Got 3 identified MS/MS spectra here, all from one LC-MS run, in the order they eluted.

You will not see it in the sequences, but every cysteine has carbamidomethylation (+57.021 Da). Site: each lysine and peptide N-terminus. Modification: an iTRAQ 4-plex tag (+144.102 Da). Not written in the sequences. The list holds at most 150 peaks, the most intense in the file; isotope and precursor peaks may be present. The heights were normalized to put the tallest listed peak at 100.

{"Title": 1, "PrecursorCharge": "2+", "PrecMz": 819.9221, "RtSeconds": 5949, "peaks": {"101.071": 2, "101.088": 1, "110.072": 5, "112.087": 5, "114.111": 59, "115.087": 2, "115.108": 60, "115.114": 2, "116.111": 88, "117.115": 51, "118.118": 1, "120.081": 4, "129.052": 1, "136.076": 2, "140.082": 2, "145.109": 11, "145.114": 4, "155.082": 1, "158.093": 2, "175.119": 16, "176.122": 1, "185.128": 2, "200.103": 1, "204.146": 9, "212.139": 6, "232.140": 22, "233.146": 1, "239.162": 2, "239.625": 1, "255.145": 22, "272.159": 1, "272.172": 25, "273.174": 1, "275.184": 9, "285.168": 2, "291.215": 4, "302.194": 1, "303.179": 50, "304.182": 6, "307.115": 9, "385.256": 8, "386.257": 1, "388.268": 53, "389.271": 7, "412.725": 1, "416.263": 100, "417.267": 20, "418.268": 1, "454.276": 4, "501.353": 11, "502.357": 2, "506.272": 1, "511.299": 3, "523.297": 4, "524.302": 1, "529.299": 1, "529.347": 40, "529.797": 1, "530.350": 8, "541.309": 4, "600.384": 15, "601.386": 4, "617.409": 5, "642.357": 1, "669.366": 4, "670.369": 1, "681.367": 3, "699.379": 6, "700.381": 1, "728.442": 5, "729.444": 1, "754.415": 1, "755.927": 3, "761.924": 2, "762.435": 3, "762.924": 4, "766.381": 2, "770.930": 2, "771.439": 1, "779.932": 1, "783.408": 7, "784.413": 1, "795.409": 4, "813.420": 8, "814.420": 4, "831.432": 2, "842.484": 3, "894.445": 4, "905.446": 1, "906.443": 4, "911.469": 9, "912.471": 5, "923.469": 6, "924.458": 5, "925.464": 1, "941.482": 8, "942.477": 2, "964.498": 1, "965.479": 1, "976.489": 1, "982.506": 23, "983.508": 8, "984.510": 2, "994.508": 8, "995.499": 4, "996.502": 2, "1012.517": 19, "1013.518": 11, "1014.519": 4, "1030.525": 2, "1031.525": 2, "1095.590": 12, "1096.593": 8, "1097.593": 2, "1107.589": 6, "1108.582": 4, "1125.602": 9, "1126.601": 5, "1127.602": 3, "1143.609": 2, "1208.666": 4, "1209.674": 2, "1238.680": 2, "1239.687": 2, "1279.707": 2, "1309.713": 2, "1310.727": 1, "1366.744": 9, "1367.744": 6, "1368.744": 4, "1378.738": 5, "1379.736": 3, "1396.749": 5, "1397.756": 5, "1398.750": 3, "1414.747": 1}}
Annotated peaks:
y1 +R	175.119
y2 +P	272.172
y3 +L	385.256
b1 +S	232.140
b2 +A	303.179
b3 +L	416.263
b4 +L	529.347
b5 +A	600.384
b6 +Q	728.442
b7 +N	842.484
y1-NH3	158.093
y2-NH3	255.145
y4-H3PO4	454.276
y5-H3PO4	541.309
y6-H3PO4	642.357
y7-H3PO4	699.379
y8-H3PO4	813.420
y9-H3PO4	941.482
y10-H3PO4	1012.517
y11-H3PO4	1125.602
y12-H3PO4	1238.680
y13-H3PO4	1309.713
b2-H2O	285.168
b13-H3PO4	1366.744
a1	204.146
a2	275.184
a3	388.268
a4	501.353
parent-H3PO4++	770.930
internal AL	185.128
internal AQ	200.103
immonium Q	101.071
immonium R-NH3	112.087
whole tag	145.109
reporter ion	114.111
reporter ion	115.108
reporter ion	115.114
reporter ion	116.111
reporter ion	117.115
reporter ion isotope	118.118
y1 isotope	176.122
b1 isotope	233.146
y2 isotope	273.174
b2 isotope	304.182
y3 isotope	386.257
a3 isotope	389.271
b3 isotope	417.267
b3 2nd isotope	418.268
a4 isotope	502.357
b4 isotope	530.350
b5 isotope	601.386
y7-H3PO4 isotope	700.381
b6 isotope	729.444
parent-H3PO4++ isotope	771.439
y8-H3PO4 isotope	814.420
y9-H3PO4 isotope	942.477
y10-H3PO4 isotope	1013.518
y10-H3PO4 2nd isotope	1014.519
y11-H3PO4 isotope	1126.601
y11-H3PO4 2nd isotope	1127.602
y12-H3PO4 isotope	1239.687
y13-H3PO4 isotope	1310.727
b13-H3PO4 isotope	1367.744
b13-H3PO4 2nd isotope	1368.744
Suggested sequence: SALLAQNGTSS[+79.9663]LPR
Conf.: fairly high
Lower-ranked matches: SALLAQNGTS[+79.9663]SLPR [very low]

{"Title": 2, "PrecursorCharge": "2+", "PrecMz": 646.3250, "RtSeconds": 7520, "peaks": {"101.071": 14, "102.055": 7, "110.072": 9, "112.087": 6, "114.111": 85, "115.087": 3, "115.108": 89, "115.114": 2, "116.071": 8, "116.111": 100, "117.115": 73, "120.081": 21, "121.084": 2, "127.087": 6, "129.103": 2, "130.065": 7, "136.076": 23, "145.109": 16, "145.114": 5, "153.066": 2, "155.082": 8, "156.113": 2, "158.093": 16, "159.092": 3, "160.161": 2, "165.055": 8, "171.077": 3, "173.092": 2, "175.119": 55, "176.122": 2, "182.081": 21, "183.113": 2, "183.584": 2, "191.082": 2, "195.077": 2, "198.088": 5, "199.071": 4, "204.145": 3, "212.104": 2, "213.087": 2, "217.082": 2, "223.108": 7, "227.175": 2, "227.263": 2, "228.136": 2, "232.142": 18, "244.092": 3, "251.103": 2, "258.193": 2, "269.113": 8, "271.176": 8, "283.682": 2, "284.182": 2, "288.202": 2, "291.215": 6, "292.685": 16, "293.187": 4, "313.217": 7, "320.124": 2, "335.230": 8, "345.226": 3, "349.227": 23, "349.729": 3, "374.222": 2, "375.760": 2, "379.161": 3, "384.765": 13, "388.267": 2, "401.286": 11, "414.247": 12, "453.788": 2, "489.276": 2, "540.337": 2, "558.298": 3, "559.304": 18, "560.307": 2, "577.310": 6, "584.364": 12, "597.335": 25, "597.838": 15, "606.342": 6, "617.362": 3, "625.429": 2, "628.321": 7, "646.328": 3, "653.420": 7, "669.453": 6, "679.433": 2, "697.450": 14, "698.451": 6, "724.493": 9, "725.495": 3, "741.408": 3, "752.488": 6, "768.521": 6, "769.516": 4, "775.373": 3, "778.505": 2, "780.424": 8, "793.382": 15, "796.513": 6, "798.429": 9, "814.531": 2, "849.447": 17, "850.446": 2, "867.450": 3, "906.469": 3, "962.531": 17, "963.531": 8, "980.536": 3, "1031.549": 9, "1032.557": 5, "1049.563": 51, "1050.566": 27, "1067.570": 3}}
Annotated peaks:
y1 +R	175.119
y2 +L	288.202
y3 +I	401.286
y5 +SE	617.362
y6 +Y	780.424
b1 +S	232.142
b2 +L	345.226
y1-NH3	158.093
y2-NH3	271.176
y7-H3PO4	849.447
y8-H3PO4	962.531
b3-H3PO4	414.247
b4-H3PO4	577.310
b6-H3PO4	793.382
b7-H3PO4	906.469
a1	204.145
parent-H3PO4++	597.335
parent++	646.328
immonium E	102.055
immonium R-NH3	112.087
immonium Y	136.076
whole tag	145.109
reporter ion	114.111
reporter ion	115.108
reporter ion	115.114
reporter ion	116.111
reporter ion	117.115
y1 isotope	176.122
parent-H3PO4++ isotope	597.838
y7-H3PO4 isotope	850.446
y8-H3PO4 isotope	963.531
Suggested sequence: SLS[+79.9663]YSEILR
Conf.: high

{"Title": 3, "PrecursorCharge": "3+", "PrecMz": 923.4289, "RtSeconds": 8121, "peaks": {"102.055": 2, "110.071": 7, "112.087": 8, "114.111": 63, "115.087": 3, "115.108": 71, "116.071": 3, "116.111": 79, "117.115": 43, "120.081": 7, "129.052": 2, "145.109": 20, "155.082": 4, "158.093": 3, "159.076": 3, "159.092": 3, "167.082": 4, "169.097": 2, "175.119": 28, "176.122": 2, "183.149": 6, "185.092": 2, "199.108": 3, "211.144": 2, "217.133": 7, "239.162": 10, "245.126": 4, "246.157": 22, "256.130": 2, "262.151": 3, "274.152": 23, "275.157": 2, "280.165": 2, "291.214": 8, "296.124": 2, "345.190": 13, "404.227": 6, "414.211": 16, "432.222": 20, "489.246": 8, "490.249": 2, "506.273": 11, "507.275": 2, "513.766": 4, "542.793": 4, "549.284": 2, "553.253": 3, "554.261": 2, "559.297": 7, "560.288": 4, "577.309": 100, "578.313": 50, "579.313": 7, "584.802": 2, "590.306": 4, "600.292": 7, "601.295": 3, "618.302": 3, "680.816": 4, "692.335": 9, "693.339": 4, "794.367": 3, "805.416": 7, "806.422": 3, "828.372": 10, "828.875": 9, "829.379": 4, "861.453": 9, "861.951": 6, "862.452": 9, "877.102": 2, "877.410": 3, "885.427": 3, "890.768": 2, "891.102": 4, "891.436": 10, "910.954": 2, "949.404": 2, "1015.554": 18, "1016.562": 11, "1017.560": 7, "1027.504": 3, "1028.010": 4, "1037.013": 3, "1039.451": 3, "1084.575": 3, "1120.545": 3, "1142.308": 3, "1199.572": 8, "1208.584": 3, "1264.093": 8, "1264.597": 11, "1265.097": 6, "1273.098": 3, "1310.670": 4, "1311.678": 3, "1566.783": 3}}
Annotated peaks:
y1 +R	175.119
y2 +S	262.151
y4 +PF	506.273
y5 +A	577.309
y6 +D	692.335
y7 +L	805.416
y9 +PL	1015.554
b1 +E	274.152
b2 +A	345.190
b3 +S	432.222
b4 +W	618.302
b7 +SED	949.404
b8++ +R	553.253
b11++ +PGT	680.816
y1-NH3	158.093
y2-NH3	245.126
y4-NH3	489.246
y5-H2O	559.297
y5-NH3	560.288
y10-H3PO4	1084.575
y10-H3PO4++	542.793
y12-H3PO4	1310.670
y16-H3PO4++	861.453
b3-H2O	414.211
b4-H2O	600.292
b14-H3PO4++	828.372
a1	246.157
a3	404.227
a4	590.306
parent-H3PO4+++	890.768
internal PG	155.082
internal AS	159.076
internal AP	169.097
internal PL-CO	183.149
internal TP	199.108
internal PL	211.144
internal PGT	256.130
immonium E	102.055
immonium R-NH3	112.087
immonium F	120.081
immonium W	159.092
whole tag	145.109
reporter ion	114.111
reporter ion	115.108
reporter ion	116.111
reporter ion	117.115
y1 isotope	176.122
b1 isotope	275.157
y4-NH3 isotope	490.249
y4 isotope	507.275
y5 isotope	578.313
y5 2nd isotope	579.313
b4-H2O isotope	601.295
y6 isotope	693.339
y7 isotope	806.422
b14-H3PO4++ isotope	828.875
b14-H3PO4++ 2nd isotope	829.379
y16-H3PO4++ isotope	861.951
y16-H3PO4++ 2nd isotope	862.452
parent-H3PO4+++ isotope	891.102
parent-H3PO4+++ 2nd isotope	891.436
y9 isotope	1016.562
y9 2nd isotope	1017.560
y12-H3PO4 isotope	1311.678
Suggested sequence: EASWSEDRPGTPES[+79.9663]PLLDAPFSR
Conf.: high

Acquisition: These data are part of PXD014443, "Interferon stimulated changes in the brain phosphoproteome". Organism(s): Mus musculus. Conditions of this sample: material: primary astrocytes; extract: singly phosphorylated peptides; fraction: 2. Digestion was done with trypsin. Analysis was carried out on Q Exactive.